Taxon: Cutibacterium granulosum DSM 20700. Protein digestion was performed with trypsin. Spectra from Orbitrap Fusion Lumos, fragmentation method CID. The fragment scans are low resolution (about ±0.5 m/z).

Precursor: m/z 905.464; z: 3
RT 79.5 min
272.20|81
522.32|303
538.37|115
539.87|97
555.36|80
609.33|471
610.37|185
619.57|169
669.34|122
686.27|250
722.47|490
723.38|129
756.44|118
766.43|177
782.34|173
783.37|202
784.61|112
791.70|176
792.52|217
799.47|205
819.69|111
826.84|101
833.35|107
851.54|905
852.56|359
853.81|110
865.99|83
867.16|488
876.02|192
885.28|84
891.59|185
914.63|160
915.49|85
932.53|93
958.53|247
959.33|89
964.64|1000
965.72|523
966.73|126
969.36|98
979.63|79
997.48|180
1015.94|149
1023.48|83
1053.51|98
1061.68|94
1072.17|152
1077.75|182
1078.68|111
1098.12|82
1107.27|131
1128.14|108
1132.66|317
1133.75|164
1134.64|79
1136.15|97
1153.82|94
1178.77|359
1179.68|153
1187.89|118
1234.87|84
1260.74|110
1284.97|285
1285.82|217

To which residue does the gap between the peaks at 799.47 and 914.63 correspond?
Observed 115.16, residue mass 115.03, matched to aspartate (D).

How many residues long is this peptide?
It has 23 residues.

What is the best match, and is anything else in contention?
* LSNEELLDAFKEM[Oxidation]TLIELSEFVK	0.99

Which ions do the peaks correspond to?
522.32 (y_4); 609.33 (y_5); 722.47 (y_6); 851.54 (y_7); 964.64 (y_8); 1077.75 (y_9); 1178.77 (y_10); 958.53 (y_16²⁺); 1136.15 (y_19²⁺); 799.47 (b_7); 914.63 (b_8); 1132.66 (b_10); 1260.74 (b_11); 819.69 (b_14²⁺); 876.02 (b_15²⁺); 932.53 (b_16²⁺); 1053.51 (b_18²⁺); 1284.97 (b_22²⁺); 555.36 (b_5-H2O); 669.34 (b_6-NH3); 610.37 (y_5 isotope); 723.38 (y_6 isotope); 852.56 (y_7 isotope); 915.49 (b_8 isotope); 965.72 (y_8 isotope); 1078.68 (y_9 isotope); 1133.75 (b_10 isotope); 1179.68 (y_10 isotope)

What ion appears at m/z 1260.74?
Assignment for m/z 1260.74: b_11, i.e. the first 11 residues (LSNEELLDAFK), charge 1+.